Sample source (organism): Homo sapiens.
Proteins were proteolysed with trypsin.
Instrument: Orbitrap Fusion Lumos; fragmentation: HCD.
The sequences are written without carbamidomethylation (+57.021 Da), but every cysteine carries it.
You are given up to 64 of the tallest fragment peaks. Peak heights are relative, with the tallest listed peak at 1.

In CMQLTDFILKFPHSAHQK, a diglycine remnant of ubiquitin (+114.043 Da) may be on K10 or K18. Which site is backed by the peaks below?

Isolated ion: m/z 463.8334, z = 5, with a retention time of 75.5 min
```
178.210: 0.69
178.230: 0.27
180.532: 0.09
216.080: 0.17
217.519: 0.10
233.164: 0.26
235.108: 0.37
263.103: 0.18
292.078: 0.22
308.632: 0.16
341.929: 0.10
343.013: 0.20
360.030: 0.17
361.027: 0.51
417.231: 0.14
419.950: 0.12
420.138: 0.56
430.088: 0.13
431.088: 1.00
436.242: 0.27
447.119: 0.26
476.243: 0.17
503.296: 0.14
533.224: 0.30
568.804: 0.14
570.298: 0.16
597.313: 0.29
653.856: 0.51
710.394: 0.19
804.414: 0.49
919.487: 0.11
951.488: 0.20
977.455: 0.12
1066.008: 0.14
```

The modification is on K10: CMQLTDFILK[GG]FPHSAHQK. A modification at K10 accounts for y8^2 at 476.243, y7 at 804.414 and y8 at 951.488, whereas one at K18 does not.

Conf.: almost certain, 99%
Fragment ions: 420.138 [b3], 653.856 [y10^2], 804.414 [y7], 533.224 [b4], 597.313 [y9^2], 436.242 [y10^3], 292.078 [b2], 951.488 [y8], 710.394 [y11^2], 476.243 [y8^2], 570.298 [y5], 503.296 [int. LK[GG]F]